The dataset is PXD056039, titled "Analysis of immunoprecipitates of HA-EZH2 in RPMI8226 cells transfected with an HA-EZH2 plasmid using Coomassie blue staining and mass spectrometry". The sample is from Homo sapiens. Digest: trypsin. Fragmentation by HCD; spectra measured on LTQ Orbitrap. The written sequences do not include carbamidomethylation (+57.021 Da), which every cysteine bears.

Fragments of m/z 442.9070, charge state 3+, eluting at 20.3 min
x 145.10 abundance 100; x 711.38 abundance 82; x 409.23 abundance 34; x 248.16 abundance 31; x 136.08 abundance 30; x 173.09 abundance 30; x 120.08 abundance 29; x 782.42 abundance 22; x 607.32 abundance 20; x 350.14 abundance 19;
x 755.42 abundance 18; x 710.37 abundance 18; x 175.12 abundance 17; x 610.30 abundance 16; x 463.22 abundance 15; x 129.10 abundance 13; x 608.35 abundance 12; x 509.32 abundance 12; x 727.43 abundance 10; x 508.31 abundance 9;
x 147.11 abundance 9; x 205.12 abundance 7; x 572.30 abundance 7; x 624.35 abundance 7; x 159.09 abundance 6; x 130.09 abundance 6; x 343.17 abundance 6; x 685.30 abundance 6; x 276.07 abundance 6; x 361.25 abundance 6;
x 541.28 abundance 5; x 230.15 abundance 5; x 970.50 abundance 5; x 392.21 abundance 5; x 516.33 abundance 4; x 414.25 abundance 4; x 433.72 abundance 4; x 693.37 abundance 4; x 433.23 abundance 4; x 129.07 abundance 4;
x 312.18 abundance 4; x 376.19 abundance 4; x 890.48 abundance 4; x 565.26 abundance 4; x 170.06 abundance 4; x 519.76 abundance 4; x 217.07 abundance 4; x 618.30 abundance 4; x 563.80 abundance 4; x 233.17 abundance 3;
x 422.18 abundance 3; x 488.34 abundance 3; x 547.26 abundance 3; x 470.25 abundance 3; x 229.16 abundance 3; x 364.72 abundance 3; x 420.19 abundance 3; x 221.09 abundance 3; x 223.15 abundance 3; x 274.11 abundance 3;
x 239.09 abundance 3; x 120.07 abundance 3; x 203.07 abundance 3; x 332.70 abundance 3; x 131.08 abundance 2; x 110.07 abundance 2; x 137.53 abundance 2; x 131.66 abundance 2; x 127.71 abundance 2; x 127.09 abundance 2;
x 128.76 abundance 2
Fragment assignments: 175.12 y1 +R, 312.18 y2 +H, 409.23 y3 +P, 205.12 y3^2, 572.30 y4 +Y, 970.50 y8, 563.80 y9^2 +R, 607.32 y10^2 +S, 608.35 b6, 755.42 b7 +F, 392.21 y3-NH3, 727.43 a7, 110.07 immonium H, 120.08 immonium F, 136.08 immonium Y
Putative IDs:
1) LSRPPGFYPHR 99%
Modified residues: none
Backbone bonds with an ion: 8 of 10
Protein: tRNA endonuclease ANKZF1 (ANKZF1, Q9H8Y5)
Protein's organism: Homo sapiens
Measured neutral mass: 1325.699 Da
Stretches of unproven order: P4-G6